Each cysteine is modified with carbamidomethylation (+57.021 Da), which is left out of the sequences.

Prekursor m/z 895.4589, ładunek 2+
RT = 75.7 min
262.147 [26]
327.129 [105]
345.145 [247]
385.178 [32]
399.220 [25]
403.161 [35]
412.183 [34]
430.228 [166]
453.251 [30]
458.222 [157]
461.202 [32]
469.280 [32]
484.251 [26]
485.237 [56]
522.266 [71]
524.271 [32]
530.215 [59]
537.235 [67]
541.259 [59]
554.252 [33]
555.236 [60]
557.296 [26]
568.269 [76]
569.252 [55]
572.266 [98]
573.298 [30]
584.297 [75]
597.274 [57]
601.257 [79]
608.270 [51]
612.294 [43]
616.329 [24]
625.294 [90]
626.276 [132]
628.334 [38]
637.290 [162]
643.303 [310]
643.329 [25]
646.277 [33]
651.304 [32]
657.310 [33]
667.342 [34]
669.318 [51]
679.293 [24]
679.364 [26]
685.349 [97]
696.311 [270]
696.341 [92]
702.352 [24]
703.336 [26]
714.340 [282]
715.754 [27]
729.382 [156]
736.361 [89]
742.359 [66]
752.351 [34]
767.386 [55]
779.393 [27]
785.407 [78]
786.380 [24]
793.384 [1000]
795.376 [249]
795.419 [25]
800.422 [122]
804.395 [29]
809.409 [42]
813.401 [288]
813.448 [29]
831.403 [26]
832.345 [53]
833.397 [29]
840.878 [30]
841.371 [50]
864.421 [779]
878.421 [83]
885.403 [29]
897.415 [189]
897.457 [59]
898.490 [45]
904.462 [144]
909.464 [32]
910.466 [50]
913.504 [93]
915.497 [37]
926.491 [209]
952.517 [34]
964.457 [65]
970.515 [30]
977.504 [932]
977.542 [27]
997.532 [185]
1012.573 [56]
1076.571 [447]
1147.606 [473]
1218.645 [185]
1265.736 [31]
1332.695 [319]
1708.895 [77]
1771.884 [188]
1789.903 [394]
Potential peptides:
1. GATDINAAVLAGVDM[+15.9949]ISR | 99%
Formula: C74H128N22O27S | Matched intensity: 66% | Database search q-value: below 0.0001 | Precursor neutral mass: 1788.903 Da
Annotated peaks: 793.38 [y7]; 977.50 [y9]; 864.42 [y8]; 1147.61 [y11]; 1076.57 [y10]; 1789.90 [p]; 1332.70 [y13]; 643.30 [b7]; 813.40 [b9]; 714.34 [b8]; 926.49 [b10]; 1218.65 [y12]; 997.53 [b11]; 430.23 [a5]; 637.29 [y5]; 458.22 [b5]; 729.38 [y7-CH4SO]; 626.28 [b7-NH3]; 800.42 [y8-CH4SO]; 327.13 [b4-H2O]; 572.27 [b6]; 913.50 [y9-CH4SO]; 625.29 [b7-H2O]; 736.36 [y6]; 785.41 [a9]; 522.27 [y4]; 555.24 [b6-NH3]; 1012.57 [y10-CH4SO]; 898.49 [a10]; 554.25 [b6-H2O]; 909.46 [b10-NH3]; 573.30 [y5-CH4SO]; 262.15 [y2]

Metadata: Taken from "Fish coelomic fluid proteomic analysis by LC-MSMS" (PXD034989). Proteins were subjected to digestion with trypsin. MS/MS acquired on timsTOF Pro.